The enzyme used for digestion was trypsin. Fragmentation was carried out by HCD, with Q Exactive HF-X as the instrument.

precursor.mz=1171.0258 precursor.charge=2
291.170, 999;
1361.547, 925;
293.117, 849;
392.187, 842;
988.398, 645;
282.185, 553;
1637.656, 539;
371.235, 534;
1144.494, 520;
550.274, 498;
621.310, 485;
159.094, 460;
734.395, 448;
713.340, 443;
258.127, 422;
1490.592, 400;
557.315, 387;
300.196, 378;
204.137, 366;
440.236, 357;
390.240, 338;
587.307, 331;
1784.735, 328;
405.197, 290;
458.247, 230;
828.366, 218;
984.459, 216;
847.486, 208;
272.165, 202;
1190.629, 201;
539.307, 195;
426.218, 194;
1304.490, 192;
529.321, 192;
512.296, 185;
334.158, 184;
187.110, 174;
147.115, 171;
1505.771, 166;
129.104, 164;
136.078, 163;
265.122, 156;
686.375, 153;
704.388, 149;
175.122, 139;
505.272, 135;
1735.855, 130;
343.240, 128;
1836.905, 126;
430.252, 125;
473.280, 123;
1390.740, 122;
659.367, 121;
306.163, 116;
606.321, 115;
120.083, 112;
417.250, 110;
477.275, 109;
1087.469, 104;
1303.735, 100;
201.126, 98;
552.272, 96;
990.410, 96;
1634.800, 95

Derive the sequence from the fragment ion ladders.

The precursor has m/z 1171.0258 and charge 2+, which gives a neutral mass of 2340.037 Da.

The y series is read from the C-terminus and starts from water plus a proton (19.018):
y1 147.115: +128.097 = K
y2 204.137: +57.022 = G
y3 291.170: +87.033 = S
y4 390.240: +99.070 = V
y5 550.274: +160.034 = C(+57.02)
y6 713.340: +163.066 = Y
y7 828.366: +115.026 = D
y8 988.398: +160.032 = C(+57.02)
y9 1087.469: +99.071 = V
y10 1144.494: +57.025 = G
y12 1361.547: +217.053 = perhaps C(+57.02) + G (order unknown)
y13 1490.592: +129.045 = E
y14 1637.656: +147.064 = F
y15 1784.735: +147.079 = F
Intact peptide (MH+) less the final y ion: 556.31 = a gap, not read here

With a proton (1.007) as the starting point, the b ladder from the N-terminus reads:
b2 187.110: +186.103 = perhaps S + V (order unknown)
b3 300.196: +113.086 = L/I
b4 371.235: +71.039 = A
b5 557.315: +186.080 = W
b6 704.388: +147.073 = F

The steps fix {186.103}LAWFFE{217.053}GVC(cam)DYC(cam)VSGK, where a mass stands for residues that they leave open. L is written for L/I.

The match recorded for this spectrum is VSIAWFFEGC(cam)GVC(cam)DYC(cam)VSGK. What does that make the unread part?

Gap 186.103 -> VS (186.100)
Gap 217.053 -> GC(cam) (217.052)
Total: 2340.001 Da calculated, 2340.037 Da from the precursor.

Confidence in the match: 99%
Labelled peaks:
* 120.083 = immonium F
* 129.104 = y1-H2O
* 136.078 = immonium Y
* 147.115 = y1
* 159.094 = immonium W
* 187.110 = b2
* 201.126 = int SI
* 204.137 = y2
* 258.127 = int AW
* 272.165 = int SIA
* 282.185 = b3-H2O
* 291.170 = y3
* 300.196 = b3
* 306.163 = int WF-CO
* 334.158 = int WF
* 343.240 = a4
* 371.235 = b4
* 390.240 = y4
* 405.197 = int AWF
* 458.247 = int SIAW
* 529.321 = a5
* 539.307 = b5-H2O
* 550.274 = y5
* 552.272 = int AWFF
* 557.315 = b5
* 686.375 = b6-H2O
* 704.388 = b6
* 713.340 = y6
* 828.366 = y7
* 988.398 = y8
* 1087.469 = y9
* 1144.494 = y10
* 1361.547 = y12
* 1490.592 = y13
* 1637.656 = y14
* 1784.735 = y15